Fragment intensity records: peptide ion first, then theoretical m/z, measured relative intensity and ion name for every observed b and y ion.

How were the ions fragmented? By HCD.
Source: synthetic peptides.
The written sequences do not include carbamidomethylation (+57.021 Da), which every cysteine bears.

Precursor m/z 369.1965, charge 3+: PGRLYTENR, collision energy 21
175.119	3	y1
260.130	3	y4^2
289.162	13	y2
294.169	13	b5^2
344.692	6	b6^2
409.214	4	b7^2
418.204	16	y3
424.267	2	b4
476.254	3	y7^2
504.765	100	y8^2
519.252	23	y4
587.330	6	b5

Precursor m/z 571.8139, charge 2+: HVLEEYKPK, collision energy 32
147.113	16	y1
237.135	100	b2
244.166	85	y2
350.219	10	b3
372.261	11	y3
479.261	11	b4
498.761	6	b8^2
535.324	11	y4
608.304	20	b5
664.366	8	y5
771.367	20	b6
793.409	12	y6
899.462	14	b7
906.493	74	y7
1005.562	22	y8

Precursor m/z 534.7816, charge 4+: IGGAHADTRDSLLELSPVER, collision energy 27
171.113	1	b2
175.119	4	y1
250.645	25	y4^2
294.161	10	y5^2
304.162	3	y2
398.867	1	b12^3
403.230	7	y3
436.230	1	b5
436.562	2	b13^3
479.576	5	b14^3
500.283	59	y4
507.267	2	b6
541.255	3	b11^2
546.281	4	b16^3
587.315	25	y5
597.797	22	b12^2
613.318	2	y16^3
622.294	7	b7
654.339	26	b13^2
656.004	3	y18^3
675.012	22	y19^3
700.399	10	y6
718.860	100	b14^2
757.912	3	y13^2
775.402	22	b15^2
815.426	3	y14^2
818.918	7	b16^2
829.441	4	y7
850.944	3	y15^2

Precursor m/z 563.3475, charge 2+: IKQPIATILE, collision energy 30
148.060	49	y1
242.186	16	b2
261.145	100	y2
370.245	23	b3
374.229	3	y3
376.737	8	b7^2
433.279	12	b8^2
467.298	3	b4
475.276	3	y4
489.821	3	b9^2
546.313	3	y5
580.382	10	b5
651.419	10	b6
752.466	40	b7
756.450	5	y7
865.551	68	b8
884.509	4	y8
978.635	9	b9

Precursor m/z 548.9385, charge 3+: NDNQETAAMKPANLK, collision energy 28
147.113	30	y1
230.077	39	b2
260.197	3	y2
271.668	3	y5^2
335.716	6	y6^2
344.120	6	b3
436.755	18	y8^2
472.273	18	y9^2
522.797	39	y10^2
542.330	58	y5
587.318	58	y11^2
636.288	3	b12^2
651.348	45	y12^2
708.369	100	y13^2
749.851	6	b14^2
801.465	18	y7
872.502	18	y8
943.539	12	y9
1044.587	12	y10
1173.630	3	y11

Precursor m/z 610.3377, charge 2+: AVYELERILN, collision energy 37
133.061	31	y1
171.113	40	b2
246.145	8	y2
334.176	19	b3
515.330	30	y4
525.285	6	y8^2
644.373	53	y5
757.457	100	y6
886.499	55	y7
1049.563	84	y8

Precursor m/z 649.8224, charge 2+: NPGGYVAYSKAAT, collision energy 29
120.066	21	y1
191.103	13	y2
212.103	73	b2
262.140	2	y3
269.124	13	b3
326.146	27	b4
390.235	21	y4
477.267	38	y5
489.209	28	b5
554.775	14	b11^2
588.278	25	b6
590.293	15	b12^2
592.801	100	y12^2
640.330	40	y6
659.315	13	b7
711.367	78	y7
810.436	43	y8
822.378	18	b8
909.410	7	b9
973.499	15	y9
1030.520	25	y10
1037.505	3	b10
1087.542	23	y11
1108.542	6	b11
1179.579	3	b12

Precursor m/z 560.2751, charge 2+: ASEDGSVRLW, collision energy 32
159.076	25	b2
205.097	37	y1
288.119	2	b3
318.181	7	y2
403.146	4	b4
474.282	27	y3
573.351	30	y4
660.383	18	y5
717.404	83	y6
802.369	8	b8
832.431	100	y7
915.453	7	b9
961.474	49	y8
1048.506	8	y9

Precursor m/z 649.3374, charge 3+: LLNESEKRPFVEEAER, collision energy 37
175.119	30	y1
227.175	16	b2
304.162	1	y2
341.218	3	b3
375.199	14	y3
488.740	2	y8^2
504.241	11	y4
566.791	6	y9^2
630.838	35	y10^2
633.284	10	y5
695.360	9	y11^2
732.352	7	y6
738.876	41	y12^2
803.397	25	y13^2
860.418	100	y14^2
879.421	2	y7
916.961	23	y15^2
976.473	34	y8

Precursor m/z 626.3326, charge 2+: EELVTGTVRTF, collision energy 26
166.086	1	y1
259.092	25	b2
267.134	3	y2
372.177	27	b3
391.214	1	y7^2
423.235	5	y3
440.748	1	y8^2
471.245	8	b4
497.290	2	y9^2
522.303	5	y4
572.293	3	b5
623.351	7	y5
680.373	42	y6
781.420	100	y7
880.489	29	y8
985.531	2	b9
993.573	14	y9